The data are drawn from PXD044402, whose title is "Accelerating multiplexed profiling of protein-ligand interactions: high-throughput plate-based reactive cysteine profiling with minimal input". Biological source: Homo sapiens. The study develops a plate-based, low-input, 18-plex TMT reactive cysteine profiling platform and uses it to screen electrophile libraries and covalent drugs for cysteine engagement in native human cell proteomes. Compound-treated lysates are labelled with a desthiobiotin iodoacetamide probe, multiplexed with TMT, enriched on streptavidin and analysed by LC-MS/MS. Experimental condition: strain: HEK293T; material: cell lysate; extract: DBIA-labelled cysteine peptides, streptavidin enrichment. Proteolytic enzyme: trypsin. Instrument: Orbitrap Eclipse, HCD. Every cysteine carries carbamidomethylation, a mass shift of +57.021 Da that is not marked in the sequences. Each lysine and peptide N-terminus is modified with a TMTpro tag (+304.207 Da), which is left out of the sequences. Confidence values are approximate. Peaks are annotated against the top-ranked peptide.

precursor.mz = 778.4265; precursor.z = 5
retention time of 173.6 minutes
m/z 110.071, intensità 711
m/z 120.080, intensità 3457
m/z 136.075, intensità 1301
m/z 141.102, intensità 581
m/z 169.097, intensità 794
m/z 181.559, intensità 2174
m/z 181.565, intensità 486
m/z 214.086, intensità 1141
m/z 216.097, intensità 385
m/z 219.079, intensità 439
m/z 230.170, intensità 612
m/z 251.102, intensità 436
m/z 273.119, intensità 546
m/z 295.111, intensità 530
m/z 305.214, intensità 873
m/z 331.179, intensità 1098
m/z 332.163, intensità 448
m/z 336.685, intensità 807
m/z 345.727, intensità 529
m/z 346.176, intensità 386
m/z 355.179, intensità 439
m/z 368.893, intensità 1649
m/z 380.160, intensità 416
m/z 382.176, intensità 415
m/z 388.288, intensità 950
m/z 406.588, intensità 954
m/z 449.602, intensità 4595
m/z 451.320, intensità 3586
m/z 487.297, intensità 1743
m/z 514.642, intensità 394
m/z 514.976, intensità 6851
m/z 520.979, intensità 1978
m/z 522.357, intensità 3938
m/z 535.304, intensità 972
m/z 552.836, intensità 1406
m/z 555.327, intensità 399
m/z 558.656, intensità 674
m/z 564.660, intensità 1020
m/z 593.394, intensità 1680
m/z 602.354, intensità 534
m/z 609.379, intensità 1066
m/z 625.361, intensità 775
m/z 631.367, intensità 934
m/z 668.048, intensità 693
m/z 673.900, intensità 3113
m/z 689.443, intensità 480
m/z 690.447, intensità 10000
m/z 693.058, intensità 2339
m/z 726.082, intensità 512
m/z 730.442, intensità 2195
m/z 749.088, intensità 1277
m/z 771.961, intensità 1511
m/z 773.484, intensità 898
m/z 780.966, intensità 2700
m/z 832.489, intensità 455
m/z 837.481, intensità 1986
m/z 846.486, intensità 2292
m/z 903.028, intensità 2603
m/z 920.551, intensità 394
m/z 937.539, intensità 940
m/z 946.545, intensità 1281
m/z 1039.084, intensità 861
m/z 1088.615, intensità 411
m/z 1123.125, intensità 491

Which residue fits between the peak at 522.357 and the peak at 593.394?
It works out to 71.037, which fits alanine (A) (residue mass 71.037).

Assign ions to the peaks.
110.071: H immonium
120.080: F immonium
136.075: Y immonium
141.102: internal-PA-CO
169.097: internal-PA
216.097: internal-SQ
219.079: internal-SM
251.102: internal-YS
273.119: internal-SQG
295.111: internal-FM[Oxidation]
305.214: tag ion
332.163: internal-MLS
336.685: b3 2+
345.727: y4 2+
368.893: b4 3+
382.176: internal-SFF
406.588: b5 3+
449.602: b6 3+
451.320: y1
487.297: b7 3+
520.979: b8 3+
522.357: y2
535.304: b2
552.836: b4 2+
564.660: b9 3+
593.394: y3
602.354: b10 3+
609.379: b5 2+
631.367: b11 3+
673.900: b6 2+
690.447: y4
693.058: b13 3+
726.082: b14 3+
730.442: b7 2+
771.961: b8-H2O 2+
773.484: y5-CH4SO
780.966: b8 2+
837.481: y5
846.486: b9 2+
903.028: b10 2+
920.551: y6-CH4SO
937.539: b11-H2O 2+
946.545: b11 2+
1039.084: b13 2+
1088.615: b14 2+
1123.125: b15-H2O 2+

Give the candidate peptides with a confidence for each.
#1 TEHKLEITMLSQGVSMLYSFFM[Oxidation]PAAK (very likely, 95%)

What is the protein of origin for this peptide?
Ubiquitin-like modifier-activating enzyme 1 (UBA1, P22314), residues 981 to 1006.

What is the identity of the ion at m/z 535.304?
m/z 535.304 is due to b2, that is, the first 2 residues (TE), charge 1+.